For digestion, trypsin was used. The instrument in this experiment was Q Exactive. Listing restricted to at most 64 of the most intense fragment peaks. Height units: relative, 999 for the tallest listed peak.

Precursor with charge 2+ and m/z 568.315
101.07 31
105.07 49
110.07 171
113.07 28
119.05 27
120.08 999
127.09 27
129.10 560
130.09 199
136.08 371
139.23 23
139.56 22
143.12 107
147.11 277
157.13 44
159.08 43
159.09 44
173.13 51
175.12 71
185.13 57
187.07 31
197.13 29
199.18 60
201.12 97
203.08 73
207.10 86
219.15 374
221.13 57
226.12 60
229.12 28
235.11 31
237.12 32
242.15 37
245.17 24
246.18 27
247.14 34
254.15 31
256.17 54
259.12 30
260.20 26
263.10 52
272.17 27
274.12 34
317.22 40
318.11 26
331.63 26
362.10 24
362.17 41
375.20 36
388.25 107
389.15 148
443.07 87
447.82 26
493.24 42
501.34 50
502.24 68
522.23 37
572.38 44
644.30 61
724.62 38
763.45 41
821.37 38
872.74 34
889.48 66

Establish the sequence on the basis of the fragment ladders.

For precursor m/z 568.315 and charge 2+: neutral mass 1134.615 Da.

y ladder, read from the C-terminal end, beginning with water plus a proton (19.018):
y1 147.11: +128.09 = K
y2 246.18: +99.07 = V
y3 317.22: +71.04 = A
y4 388.25: +71.03 = A
y5 501.34: +113.09 = L/I
y6 572.38: +71.04 = A
y? 889.48: +317.10 = a gap (could be M + W, in either order)
MH+ - last y ion: 246.14 = a gap (could be F + V, in either order)

The b ladder begins at 1.007 (a proton) and is read from the N-terminus:
b2 247.14: +246.13 = a gap (could be F + V, in either order)
b3 362.17: +115.03 = D

Given the precursor mass, the b ion at 362.17 and the y ion at 572.38 break bonds that are 202.08 apart: a gap (could be A + M, or T + T, in either order)

That gives <gap 246.13>D<gap 202.08>ALAAVK; these steps do not settle the rest. Any L could be I.

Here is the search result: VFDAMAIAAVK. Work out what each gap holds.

VF accounts for the 246.13 gap (calc. 246.137).
AM accounts for the 202.08 gap (calc. 202.078).
The peptide's calculated mass is 1134.611 Da.

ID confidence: high, 99%
Interpreted peaks: 120.08 immonium F | 129.10 y(1)-18 | 130.09 y(1)-17 | 147.11 y(1) | 157.13 AI-28 internal | 159.08 DA-28 internal | 185.13 AI internal | 187.07 DA internal | 203.08 AM internal | 219.15 a(2) | 235.11 FD-28 internal | 242.15 AAV internal | 246.18 y(2) | 247.14 b(2) | 256.17 AIA internal | 263.10 FD internal | 274.12 AMA internal | 317.22 y(3) | 318.11 DAM internal | 362.17 b(3) | 388.25 y(4) | 389.15 DAMA internal | 501.34 y(5) | 572.38 y(6) | 889.48 y(9)